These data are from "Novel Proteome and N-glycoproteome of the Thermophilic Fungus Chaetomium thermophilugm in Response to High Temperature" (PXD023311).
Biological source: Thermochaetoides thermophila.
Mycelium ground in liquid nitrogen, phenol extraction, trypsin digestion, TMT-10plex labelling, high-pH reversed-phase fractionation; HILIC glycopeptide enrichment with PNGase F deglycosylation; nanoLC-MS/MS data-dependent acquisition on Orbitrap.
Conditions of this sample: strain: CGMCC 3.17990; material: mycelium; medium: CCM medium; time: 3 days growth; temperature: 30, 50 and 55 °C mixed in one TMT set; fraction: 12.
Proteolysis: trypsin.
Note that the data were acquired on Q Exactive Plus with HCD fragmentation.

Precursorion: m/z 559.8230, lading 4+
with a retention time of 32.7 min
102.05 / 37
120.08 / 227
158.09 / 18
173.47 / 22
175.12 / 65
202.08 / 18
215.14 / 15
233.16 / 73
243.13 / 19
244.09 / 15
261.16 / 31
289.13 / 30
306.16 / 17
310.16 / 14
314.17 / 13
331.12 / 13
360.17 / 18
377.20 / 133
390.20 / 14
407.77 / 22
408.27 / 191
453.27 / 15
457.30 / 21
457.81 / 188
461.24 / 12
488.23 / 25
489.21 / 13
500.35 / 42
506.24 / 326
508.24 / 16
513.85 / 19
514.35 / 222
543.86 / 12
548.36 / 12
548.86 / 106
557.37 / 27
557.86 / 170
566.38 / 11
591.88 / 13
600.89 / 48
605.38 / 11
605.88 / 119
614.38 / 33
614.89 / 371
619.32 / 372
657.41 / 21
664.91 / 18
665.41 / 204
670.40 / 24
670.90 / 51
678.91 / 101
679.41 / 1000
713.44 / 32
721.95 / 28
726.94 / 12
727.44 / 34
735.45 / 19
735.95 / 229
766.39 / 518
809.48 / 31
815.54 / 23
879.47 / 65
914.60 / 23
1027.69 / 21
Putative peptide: [+229.1629]-K[+229.1629]LDVISNELFIEAMR, 0.99
Elemental formula: C95[13C]8H172N22[15N]2O28S
Calculated mass: 2235.2703 Da
Explained intensity: 87%
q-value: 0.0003
Protein match: Fructose-1,6-bisphosphatase (CTHT_0042460, G0SAJ0)
Stretches of unproven order: K1-D3
Identified fragments:
102.05 / 37 imm E
120.08 / 227 imm F
158.09 / 18 y1-NH3
173.47 / 22 unknown
175.12 / 65 y1
202.08 / 18 internal SN
215.14 / 15 internal EL-CO
233.16 / 73 internal LF-CO
243.13 / 19 internal EL
244.09 / 15 internal NE
261.16 / 31 internal LF
289.13 / 30 y2-NH3
306.16 / 17 y2
310.16 / 14 y5 2+
314.17 / 13 internal IEA
331.12 / 13 internal SNE
360.17 / 18 y3-NH3
377.20 / 133 y3
390.20 / 14 internal ELF
407.77 / 22 unknown
408.27 / 191 b3 2+
453.27 / 15 unknown
457.30 / 21 unknown
457.81 / 188 b4 2+
461.24 / 12 internal FIEA
488.23 / 25 y4-H2O
489.21 / 13 y4-NH3
500.35 / 42 unknown
506.24 / 326 y4
508.24 / 16 unknown
513.85 / 19 unknown
514.35 / 222 b5 2+
543.86 / 12 unknown
548.36 / 12 unknown
548.86 / 106 b6-H2O 2+
557.37 / 27 unknown
557.86 / 170 b6 2+
566.38 / 11 unknown
591.88 / 13 unknown
600.89 / 48 unknown
605.38 / 11 unknown
605.88 / 119 b7-H2O 2+
614.38 / 33 unknown
614.89 / 371 b7 2+
619.32 / 372 y5
657.41 / 21 unknown
664.91 / 18 unknown
665.41 / 204 unknown
670.40 / 24 b8-H2O 2+
670.90 / 51 b8-NH3 2+
678.91 / 101 unknown
679.41 / 1000 b8 2+
713.44 / 32 unknown
721.95 / 28 unknown
726.94 / 12 b9-H2O 2+
727.44 / 34 b9-NH3 2+
735.45 / 19 unknown
735.95 / 229 b9 2+
766.39 / 518 y6
809.48 / 31 b10 2+
815.54 / 23 b3
879.47 / 65 y7
914.60 / 23 b4
1027.69 / 21 b5